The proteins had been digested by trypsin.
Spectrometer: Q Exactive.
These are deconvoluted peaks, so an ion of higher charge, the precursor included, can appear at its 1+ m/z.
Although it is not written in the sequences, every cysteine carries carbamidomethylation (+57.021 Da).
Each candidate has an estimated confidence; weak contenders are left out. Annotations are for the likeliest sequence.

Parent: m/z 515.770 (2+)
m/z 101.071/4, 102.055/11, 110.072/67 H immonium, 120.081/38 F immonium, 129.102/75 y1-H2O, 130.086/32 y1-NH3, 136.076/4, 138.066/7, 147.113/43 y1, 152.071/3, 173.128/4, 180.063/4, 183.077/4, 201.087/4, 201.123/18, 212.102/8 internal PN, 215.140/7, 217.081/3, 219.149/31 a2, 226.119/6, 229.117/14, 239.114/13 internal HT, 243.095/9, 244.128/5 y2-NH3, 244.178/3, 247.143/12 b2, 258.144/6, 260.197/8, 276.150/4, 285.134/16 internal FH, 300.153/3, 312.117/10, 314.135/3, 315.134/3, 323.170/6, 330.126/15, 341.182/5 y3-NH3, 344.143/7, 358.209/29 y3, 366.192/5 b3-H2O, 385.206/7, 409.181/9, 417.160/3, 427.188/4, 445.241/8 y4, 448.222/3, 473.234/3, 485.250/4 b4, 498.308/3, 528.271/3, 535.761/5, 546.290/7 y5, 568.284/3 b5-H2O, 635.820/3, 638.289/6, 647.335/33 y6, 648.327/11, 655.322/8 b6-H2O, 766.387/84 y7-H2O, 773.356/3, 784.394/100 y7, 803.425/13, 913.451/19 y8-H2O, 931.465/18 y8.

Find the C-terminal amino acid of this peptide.
The residue is lysine (K).

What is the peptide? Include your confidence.
VFHTTSPNK [near certain]